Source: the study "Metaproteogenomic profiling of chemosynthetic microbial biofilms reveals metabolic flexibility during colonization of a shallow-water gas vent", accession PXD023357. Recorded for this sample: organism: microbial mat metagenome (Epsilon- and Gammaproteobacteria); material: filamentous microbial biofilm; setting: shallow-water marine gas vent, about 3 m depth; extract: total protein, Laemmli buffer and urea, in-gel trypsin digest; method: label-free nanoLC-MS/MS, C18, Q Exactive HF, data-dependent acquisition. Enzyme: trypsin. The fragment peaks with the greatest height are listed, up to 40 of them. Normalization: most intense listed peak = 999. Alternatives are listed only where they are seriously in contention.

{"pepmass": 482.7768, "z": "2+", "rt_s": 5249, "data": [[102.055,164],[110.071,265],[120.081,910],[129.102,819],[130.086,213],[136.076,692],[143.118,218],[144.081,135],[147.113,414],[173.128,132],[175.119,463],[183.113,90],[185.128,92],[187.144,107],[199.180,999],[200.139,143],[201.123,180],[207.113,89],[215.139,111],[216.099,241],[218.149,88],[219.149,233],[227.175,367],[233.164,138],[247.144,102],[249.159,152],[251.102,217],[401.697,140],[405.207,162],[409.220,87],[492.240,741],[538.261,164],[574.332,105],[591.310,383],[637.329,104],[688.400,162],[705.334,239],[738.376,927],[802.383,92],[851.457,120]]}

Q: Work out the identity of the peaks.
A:
- 147.113: y1
- 405.207: y4
- 492.240: y5
- 591.310: y6
- 738.376: y7
- 851.457: y8
- 227.175: b2
- 129.102: y1-H2O
- 130.086: y1-NH3
- 199.180: a2
- 219.149: int. FV-CO
- 247.144: int. FV
- 120.081: immonium F

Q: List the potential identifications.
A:
1. LLFVSGNSK, 99%

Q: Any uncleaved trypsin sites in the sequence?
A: It has none.